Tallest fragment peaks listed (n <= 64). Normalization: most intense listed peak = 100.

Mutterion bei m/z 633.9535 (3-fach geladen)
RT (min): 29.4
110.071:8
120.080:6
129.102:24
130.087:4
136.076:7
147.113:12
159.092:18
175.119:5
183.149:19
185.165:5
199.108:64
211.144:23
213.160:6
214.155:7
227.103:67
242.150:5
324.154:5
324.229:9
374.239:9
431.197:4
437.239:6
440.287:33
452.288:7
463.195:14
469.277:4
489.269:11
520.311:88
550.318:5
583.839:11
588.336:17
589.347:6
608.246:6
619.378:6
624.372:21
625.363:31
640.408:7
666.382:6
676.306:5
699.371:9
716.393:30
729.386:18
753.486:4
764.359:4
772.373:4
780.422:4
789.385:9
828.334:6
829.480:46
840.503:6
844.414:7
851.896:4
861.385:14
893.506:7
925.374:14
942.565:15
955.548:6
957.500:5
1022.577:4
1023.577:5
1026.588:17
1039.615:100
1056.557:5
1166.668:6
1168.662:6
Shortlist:
1) DKNGNFIWPGYGDNM[Oxidation]R, high
Modified residues: oxidation on M15
Share of listed intensity explained: 17%
Bonds covered: 6 of 15
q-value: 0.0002
Protein match: Phosphoenolpyruvate carboxykinase [GTP] (pckG, B2URF0)
Location: 507-522
Observed mass: 1898.839 Da
Residues whose order the peaks leave open: D1-F6, G10-Y11, G12-M15
Matched peaks: imm(F) = 120.080, imm(Y) = 136.076, imm(W) = 159.092, y1 = 175.119, b2-NH3 = 227.103, y8-CH4SO²⁺ = 431.197, y8²⁺ = 463.195, y5 = 608.246, b6 = 676.306, b7 = 789.385, y7 = 828.334, y8-CH4SO = 861.385
Likely also present: PEPLLQVDNLK (2+), giving y1 = 147.113, b3 = 324.154, y3 = 374.239, b4 = 437.239, y4 = 489.269, y5 = 588.336, y6 = 716.393, y7 = 829.480, y8 = 942.565, y9 = 1039.615, y10 = 1168.662

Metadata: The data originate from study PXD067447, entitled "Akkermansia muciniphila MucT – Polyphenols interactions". Biological source: Akkermansia muciniphila ATCC BAA-835. Sample conditions: strain: MucT (ATCC BAA-835); material: cells; medium: basal medium; treatment: vehicle control; time: 12 h. The protease here was trypsin. For these measurements the instrument was Orbitrap Exploris 480 and fragmentation was done by HCD.